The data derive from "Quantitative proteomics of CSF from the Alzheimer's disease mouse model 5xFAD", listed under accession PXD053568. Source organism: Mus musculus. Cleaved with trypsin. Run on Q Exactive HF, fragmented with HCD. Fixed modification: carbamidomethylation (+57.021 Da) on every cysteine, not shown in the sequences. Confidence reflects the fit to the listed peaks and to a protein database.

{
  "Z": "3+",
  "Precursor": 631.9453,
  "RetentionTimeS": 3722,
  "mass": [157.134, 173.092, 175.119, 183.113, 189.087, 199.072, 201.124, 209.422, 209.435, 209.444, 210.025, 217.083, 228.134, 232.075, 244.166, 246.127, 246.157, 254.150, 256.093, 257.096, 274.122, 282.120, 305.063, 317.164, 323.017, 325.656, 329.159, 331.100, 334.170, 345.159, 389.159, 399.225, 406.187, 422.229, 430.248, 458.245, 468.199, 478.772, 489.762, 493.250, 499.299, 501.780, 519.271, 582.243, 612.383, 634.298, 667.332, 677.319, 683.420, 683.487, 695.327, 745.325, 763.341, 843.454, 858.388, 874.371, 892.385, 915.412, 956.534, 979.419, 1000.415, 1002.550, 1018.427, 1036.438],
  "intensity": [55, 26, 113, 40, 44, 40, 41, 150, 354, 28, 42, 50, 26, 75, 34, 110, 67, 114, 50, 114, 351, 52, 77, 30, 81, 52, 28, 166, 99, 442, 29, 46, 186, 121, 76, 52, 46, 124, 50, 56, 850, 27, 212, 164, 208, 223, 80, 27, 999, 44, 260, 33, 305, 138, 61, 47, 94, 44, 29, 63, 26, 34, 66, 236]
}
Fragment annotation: y1 +R (175.119); y2 +A (246.157); y3 +C (406.187); y4 +L (519.271); y5 +D (634.298); y6 +E (763.341); y7 +E (892.385); y8 +S (979.419); y9 +G (1036.438); b3 +SGH (282.120); b4 +W (468.199); b5 +N (582.243); b6 +I (695.327); b7 +Y (858.388); b8 +G (915.412); y3-NH3 (389.159); y6-H2O (745.325); y7-H2O (874.371); y9-H2O (1018.427); b6-H2O (677.319); a6 (667.332); internal LCA (345.159)
First choice: SGHWNIYGSEEDLCAR
Match confidence: 99%
Chemical formula: C80H116N24O28S
Calculated monoisotopic mass: 1892.8112 Da
Precursor mass error: +1.5 ppm
Bonds covered: 13 of 15
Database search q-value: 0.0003
Source protein: C-type mannose receptor 2 (Mrc2, Q64449)
Species: Mus musculus